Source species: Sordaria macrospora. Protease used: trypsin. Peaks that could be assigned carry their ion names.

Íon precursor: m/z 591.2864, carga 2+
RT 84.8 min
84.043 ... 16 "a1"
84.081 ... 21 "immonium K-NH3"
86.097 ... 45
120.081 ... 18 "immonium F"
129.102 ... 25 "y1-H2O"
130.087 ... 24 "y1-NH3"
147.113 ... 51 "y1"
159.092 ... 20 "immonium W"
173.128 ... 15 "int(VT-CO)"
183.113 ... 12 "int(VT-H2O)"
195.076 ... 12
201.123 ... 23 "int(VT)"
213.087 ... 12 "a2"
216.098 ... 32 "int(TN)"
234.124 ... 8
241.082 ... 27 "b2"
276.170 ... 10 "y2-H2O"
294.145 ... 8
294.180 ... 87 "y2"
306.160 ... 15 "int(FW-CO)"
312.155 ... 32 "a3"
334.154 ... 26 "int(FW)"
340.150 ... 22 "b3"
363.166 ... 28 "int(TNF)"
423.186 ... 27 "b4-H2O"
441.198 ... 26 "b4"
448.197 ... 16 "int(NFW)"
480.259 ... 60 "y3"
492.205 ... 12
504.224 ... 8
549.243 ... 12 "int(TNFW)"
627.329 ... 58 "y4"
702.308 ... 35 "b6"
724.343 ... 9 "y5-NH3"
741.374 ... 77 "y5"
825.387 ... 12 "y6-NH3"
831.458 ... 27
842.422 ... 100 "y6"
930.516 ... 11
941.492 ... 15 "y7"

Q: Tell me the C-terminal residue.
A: Lysine, symbol K.

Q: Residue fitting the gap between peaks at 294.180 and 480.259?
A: Difference 186.079, in line with tryptophan (W) (residue mass 186.079).

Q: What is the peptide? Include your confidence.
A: (pyro)-QEVTNFWFK
Estimated probability: 0.99

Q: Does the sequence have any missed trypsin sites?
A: Missed cleavages: none.

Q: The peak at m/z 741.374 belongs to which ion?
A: Ion y5 is the peak at m/z 741.374: the last 5 residues (NFWFK), charge 1+.

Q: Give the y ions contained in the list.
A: y1, y2, y3, y4, y5, y6 and y7.